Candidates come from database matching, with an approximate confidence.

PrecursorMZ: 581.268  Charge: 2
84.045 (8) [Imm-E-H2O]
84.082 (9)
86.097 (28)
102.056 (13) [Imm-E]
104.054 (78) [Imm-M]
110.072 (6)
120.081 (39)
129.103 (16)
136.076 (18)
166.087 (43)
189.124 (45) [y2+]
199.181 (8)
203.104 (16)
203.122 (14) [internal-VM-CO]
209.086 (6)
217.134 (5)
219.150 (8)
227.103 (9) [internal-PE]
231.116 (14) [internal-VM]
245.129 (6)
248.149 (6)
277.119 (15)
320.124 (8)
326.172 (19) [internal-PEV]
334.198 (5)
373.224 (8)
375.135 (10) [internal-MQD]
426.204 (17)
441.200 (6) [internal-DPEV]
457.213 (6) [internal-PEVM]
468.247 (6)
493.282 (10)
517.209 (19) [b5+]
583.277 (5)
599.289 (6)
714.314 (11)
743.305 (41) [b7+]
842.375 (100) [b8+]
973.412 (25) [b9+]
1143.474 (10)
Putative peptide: AAMQDPEVMVA, probability 90%
PTMs: none
Monoisotopic mass: 1160.5206 Da
Bond coverage: 4 of 10
Precursor neutral mass: 1160.521 Da

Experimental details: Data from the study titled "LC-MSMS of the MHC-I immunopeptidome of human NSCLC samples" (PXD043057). This sample is of Homo sapiens origin. Recorded for this sample: material: lung tumor tissue; clinical group: non-small cell lung carcinoma; extract: MHC class I immunoprecipitation (W6/32), eluted peptides. No protease was used to prepare these peptides. Source instrument: orbitrap.